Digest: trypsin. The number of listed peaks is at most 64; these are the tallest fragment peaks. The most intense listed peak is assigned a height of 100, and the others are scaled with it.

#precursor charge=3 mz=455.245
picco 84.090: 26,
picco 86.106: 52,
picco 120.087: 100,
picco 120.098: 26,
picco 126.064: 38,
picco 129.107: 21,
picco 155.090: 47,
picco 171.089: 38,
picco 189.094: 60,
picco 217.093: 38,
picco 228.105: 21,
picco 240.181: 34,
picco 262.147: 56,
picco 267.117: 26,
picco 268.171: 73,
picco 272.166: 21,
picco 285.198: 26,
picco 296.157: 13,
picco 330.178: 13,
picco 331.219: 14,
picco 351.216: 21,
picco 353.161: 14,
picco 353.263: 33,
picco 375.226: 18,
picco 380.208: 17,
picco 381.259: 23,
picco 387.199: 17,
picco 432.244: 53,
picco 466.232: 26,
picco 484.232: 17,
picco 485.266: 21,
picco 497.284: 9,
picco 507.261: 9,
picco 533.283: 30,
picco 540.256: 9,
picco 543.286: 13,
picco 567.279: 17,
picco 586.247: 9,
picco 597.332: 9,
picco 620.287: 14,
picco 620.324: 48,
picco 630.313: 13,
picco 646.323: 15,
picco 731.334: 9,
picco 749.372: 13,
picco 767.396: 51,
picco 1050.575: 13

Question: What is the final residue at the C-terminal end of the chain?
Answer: Lysine, i.e. K.

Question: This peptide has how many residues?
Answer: Number of residues: 13.

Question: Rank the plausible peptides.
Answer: SEPGLLFSTGLDK - 0.99

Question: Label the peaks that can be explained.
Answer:
189.094	a2
262.147	y2
375.226	y3
432.244	y4
466.232	b5-H2O
484.232	b5
497.284	y9++
533.283	y5
597.332	b6
620.324	y6
630.313	y12-NH3++
749.372	y7-H2O
767.396	y7
1050.575	y10

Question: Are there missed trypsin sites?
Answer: None.

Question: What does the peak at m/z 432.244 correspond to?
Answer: The ion y4 gives the peak at m/z 432.244; it corresponds to the last 4 residues (GLDK), charge 1+.